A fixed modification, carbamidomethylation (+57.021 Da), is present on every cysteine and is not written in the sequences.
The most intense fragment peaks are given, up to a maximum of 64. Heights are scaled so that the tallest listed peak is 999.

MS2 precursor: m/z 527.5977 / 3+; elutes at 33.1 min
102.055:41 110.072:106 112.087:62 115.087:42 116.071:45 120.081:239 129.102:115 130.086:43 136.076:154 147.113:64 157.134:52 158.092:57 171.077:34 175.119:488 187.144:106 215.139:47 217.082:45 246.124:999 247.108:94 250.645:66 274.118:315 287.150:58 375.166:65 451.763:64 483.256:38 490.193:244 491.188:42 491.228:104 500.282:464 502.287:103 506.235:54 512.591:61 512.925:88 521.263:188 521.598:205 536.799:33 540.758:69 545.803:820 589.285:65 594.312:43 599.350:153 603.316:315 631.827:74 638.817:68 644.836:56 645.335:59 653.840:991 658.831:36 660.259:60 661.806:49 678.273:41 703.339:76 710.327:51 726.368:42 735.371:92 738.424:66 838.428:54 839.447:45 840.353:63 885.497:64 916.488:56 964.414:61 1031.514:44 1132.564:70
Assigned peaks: 175.119 is y1 | 500.282 is y4 | 250.645 is y4++ | 599.350 is y5 | 451.763 is y7++ | 502.287 is y8++ | 545.803 is y9++ | 603.316 is y10++ | 653.840 is y11++ | 735.371 is y12++ | 158.092 is y1-NH3 | 483.256 is y4-NH3 | 738.424 is y6-NH3 | 885.497 is y7-NH3 | 536.799 is y9-H2O++ | 594.312 is y10-H2O++ | 644.836 is y11-H2O++ | 726.368 is y12-H2O++ | 964.414 is b8-H2O | 247.108 is a2 | 217.082 is int(TD) | 102.055 is Imm-E | 112.087 is Imm-R-NH3 | 120.081 is Imm-F | 136.076 is Imm-Y | 645.335 is y11-H2O++ iso1
Sequence: (pyro)-QYTDSTFRVPVER (confidence 99%)
Mods: cyclisation to pyroglutamate on the N-terminus
Theoretical neutral mass: 1579.7631 Da
Error: +5.2 ppm
Explained intensity: 54%
Cleavages seen: 9 of 12
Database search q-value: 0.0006
Taxon: Homo sapiens

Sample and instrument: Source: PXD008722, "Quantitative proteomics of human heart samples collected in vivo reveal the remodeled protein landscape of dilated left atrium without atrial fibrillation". Sample: Homo sapiens. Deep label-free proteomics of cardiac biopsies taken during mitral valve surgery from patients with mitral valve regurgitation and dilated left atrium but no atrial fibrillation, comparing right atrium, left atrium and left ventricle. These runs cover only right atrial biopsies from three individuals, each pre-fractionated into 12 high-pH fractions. Cleavage enzyme: trypsin. MS/MS on Q Exactive, fragmentation by HCD.